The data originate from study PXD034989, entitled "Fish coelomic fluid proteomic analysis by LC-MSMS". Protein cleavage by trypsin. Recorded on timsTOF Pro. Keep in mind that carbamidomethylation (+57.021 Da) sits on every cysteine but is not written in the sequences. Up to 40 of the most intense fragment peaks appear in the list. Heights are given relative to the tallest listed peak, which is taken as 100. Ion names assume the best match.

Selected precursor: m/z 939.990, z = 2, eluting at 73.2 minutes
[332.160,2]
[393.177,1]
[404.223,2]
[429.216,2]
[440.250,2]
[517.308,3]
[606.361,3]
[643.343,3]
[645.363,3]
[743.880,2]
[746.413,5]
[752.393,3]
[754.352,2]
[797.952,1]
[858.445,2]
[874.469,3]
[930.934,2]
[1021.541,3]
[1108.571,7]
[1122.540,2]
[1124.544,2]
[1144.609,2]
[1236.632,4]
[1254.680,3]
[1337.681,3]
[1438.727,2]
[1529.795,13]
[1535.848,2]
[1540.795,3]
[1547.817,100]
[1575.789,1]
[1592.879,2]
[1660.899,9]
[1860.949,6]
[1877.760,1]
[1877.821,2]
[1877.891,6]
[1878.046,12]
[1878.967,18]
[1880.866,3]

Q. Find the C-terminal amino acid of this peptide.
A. Residue: arginine (R).

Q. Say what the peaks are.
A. b3 332.160 | y3 404.223 | b4 429.216 | internal-PLTQ 440.250 | y4 517.308 | b6 643.343 | y5 645.363 | y6 746.413 | b8 858.445 | y7 874.469 | y8 1021.541 | y9 1108.571 | y10 1236.632 | y11 1337.681 | y13-H2O 1529.795 | y13 1547.817 | y14 1660.899 | parent 1878.967

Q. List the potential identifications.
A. SMIPLTQSFQTQLTQR [confident, 99%]

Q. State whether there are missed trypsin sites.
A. Missed cleavages: none.

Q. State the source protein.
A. Apolipoprotein A-IV (LOC110520383, A0A8C7PIE9, Oncorhynchus mykiss), residues 199 to 214; the same sequence is also encoded elsewhere (other genes: 6).

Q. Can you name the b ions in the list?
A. b3, b4, b6 and b8.